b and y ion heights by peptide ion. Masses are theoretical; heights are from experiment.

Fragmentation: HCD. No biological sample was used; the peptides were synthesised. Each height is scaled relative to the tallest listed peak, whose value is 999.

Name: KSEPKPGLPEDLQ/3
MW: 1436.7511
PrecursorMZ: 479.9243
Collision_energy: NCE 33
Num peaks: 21
147.076 999 y1
173.092 2 b3^2
216.134 42 b2
260.160 59 y2
285.666 5 b5^2
345.177 115 b3
362.703 4 b7^2
419.245 130 b8^2
442.230 14 b4
467.771 37 b9^2
532.293 95 b10^2
547.298 9 y10^2
570.325 54 b5
589.806 719 b11^2
601.283 8 y5
646.348 75 b12^2
667.377 6 b6
724.399 8 b7
837.483 125 b8
1063.578 8 b10
1178.605 45 b11

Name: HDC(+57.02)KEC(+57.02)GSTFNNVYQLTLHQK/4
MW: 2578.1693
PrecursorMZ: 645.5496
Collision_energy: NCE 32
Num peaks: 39
147.113 70 y1
253.093 152 b2
271.113 8 b4^2
275.171 120 y2
313.685 21 y5^2
335.634 21 b5^2
359.136 53 b9^3
370.227 38 y6^2
408.159 8 b10^3
412.230 347 y3
413.124 27 b3
415.650 31 b6^2
434.256 36 y7^2
444.160 24 b7^2
446.173 42 b11^3
484.187 169 b12^3
487.676 30 b8^2
515.788 125 y8^2
517.210 61 b13^3
525.314 146 y4
538.200 256 b9^2
541.219 31 b4
565.322 14 y9^2
611.734 199 b10^2
626.362 365 y5
651.945 15 b16^3
668.756 525 b11^2
670.261 75 b5
679.365 22 y11^2
725.777 999 b12^2
739.446 481 y6
775.312 245 b13^2
856.843 52 b14^2
867.505 306 y7
875.450 19 y15^2
920.872 22 b15^2
974.345 14 b8
1030.568 487 y8
1129.636 24 y9

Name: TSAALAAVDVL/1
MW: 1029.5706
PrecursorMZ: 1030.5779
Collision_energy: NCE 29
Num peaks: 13
189.087 16 b2
231.170 21 y2
260.124 79 b3
331.161 315 b4
346.197 22 y3
444.245 422 b5
515.282 671 b6
516.303 28 y5
586.320 999 b7
587.340 30 y6
685.388 534 b8
800.415 662 b9
899.483 151 b10

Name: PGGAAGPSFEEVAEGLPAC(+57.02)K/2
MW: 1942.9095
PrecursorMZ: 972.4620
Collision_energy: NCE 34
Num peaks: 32
147.113 61 y1
155.081 70 b2
212.103 254 b3
283.140 326 b4
307.143 350 y2
354.177 148 b5
378.181 109 y3
411.199 116 b6
475.233 999 y4
508.251 18 b7
588.317 56 y5
595.283 38 b8
645.339 141 y6
742.352 38 b9
767.366 16 y14^2
774.381 79 y7
845.419 119 y8
871.394 48 b10
944.487 59 y9
1000.437 78 b11
1073.530 62 y10
1099.505 60 b12
1170.543 29 b13
1202.572 51 y11
1299.585 32 b14
1349.641 31 y12
1356.607 44 b15
1436.673 18 y13
1469.691 31 b16
1533.725 44 y14
1590.747 73 y15
1661.784 21 y16

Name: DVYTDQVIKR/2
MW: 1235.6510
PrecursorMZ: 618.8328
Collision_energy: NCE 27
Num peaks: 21
175.119 94 y1
215.103 216 b2
303.214 72 y2
322.216 15 y5^2
378.166 88 b3
379.730 29 y6^2
416.298 81 y3
430.253 149 y7^2
479.214 39 b4
511.785 999 y8^2
515.366 67 y4
561.319 140 y9^2
594.241 19 b5
643.425 156 y5
722.299 15 b6
758.452 190 y6
821.368 25 b7
859.500 331 y7
934.452 7 b8
1022.563 274 y8
1062.547 1 b9

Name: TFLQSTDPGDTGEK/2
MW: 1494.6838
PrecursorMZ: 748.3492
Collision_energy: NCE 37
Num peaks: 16
147.113 40 y1
249.123 429 b2
276.155 5 y2
333.177 68 y3
352.167 18 y7^2
362.207 55 b3
434.225 229 y4
490.266 6 b4
549.251 41 y5
606.273 51 y6
703.326 999 y7
818.353 50 y8
919.400 50 y9
1006.432 152 y10
1134.491 18 y11
1247.575 24 y12